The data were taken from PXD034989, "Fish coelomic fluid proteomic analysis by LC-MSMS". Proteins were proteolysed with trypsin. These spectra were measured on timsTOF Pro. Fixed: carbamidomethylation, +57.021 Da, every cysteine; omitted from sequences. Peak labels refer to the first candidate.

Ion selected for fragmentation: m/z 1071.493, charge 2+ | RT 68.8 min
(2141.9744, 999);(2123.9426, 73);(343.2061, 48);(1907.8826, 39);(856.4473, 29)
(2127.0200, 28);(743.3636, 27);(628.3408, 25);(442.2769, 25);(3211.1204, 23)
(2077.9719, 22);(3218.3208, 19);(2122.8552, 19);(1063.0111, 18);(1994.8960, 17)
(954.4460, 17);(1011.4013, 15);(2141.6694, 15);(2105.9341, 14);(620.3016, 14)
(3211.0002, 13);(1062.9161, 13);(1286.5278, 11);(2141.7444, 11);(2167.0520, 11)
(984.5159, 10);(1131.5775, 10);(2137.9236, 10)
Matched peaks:
- y3, 343.2061
- y4, 442.2769
- b6, 620.3016
- y6, 628.3408
- y7, 743.3636
- y8, 856.4473
- y17²⁺, 954.4460
- y9, 984.5159
- b9, 1011.4013
- y10, 1131.5775
- b11, 1286.5278
- y17, 1907.8826
- y18, 1994.8960
- precursor, 2141.9744
Leading candidate: FSQSGLM[Oxidation]EDFQLDGEVPAR 0.99
Chemical formula: C92H140N24O33S
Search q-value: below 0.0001
Measured neutral mass: 2140.971 Da
Residues whose order the peaks leave open: Q3-L6, M7-D9, G14-E15, P17-R19